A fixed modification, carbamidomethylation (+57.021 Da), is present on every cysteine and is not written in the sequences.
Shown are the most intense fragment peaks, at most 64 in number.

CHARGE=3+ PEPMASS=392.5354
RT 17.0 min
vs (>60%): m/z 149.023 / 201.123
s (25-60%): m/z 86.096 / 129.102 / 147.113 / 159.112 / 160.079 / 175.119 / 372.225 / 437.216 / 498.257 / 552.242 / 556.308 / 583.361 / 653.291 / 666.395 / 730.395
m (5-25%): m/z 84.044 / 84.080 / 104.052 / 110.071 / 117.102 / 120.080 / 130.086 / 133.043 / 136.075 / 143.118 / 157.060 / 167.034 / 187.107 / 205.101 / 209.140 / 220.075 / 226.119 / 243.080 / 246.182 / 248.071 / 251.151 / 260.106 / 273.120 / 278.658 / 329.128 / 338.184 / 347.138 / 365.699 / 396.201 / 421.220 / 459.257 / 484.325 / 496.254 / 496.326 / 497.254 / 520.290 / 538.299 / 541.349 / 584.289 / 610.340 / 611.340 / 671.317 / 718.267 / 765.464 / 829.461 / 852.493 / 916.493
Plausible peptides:
1) VCSVM[Oxidation]SHLVK: very high
Modified residues: oxidation on M5 | Molecular formula: C49H86N14O15S2 | Theoretical neutral mass: 1174.5839 Da | Mass error: +0.4 ppm | Explained intensity: 32% | Cleavages seen: 7 of 9 | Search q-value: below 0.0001 | Protein: Microtubule-binding protein (TGME49_249990, A0A125YQ73) | Organism: Toxoplasma gondii | Precursor neutral mass: 1174.584 Da
Peak assignments:
| m/z | ion |
|---|---|
| 147.113 | y1 |
| 246.182 | y2 |
| 496.326 | y4 |
| 583.361 | y5 |
| 730.395 | y6 |
| 365.699 | y6(2+) |
| 829.461 | y7 |
| 916.493 | y8 |
| 260.106 | b2 |
| 347.138 | b3 |
| 129.102 | y1-18 |
| 130.086 | y1-17 |
| 666.395 | y6-64 |
| 765.464 | y7-64 |
| 852.493 | y8-64 |
| 329.128 | b3-18 |
| 338.184 | SHL internal |
| 84.080 | immonium K-17 |
| 86.096 | immonium L/I |
| 104.052 | immonium M |
| 110.071 | immonium H |
| 133.043 | immonium C(cam) |

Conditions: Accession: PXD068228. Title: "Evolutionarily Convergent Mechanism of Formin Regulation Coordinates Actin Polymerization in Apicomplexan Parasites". Sample organism: Toxoplasma gondii ME49. Digestion: trypsin. Spectra were acquired on Orbitrap Eclipse.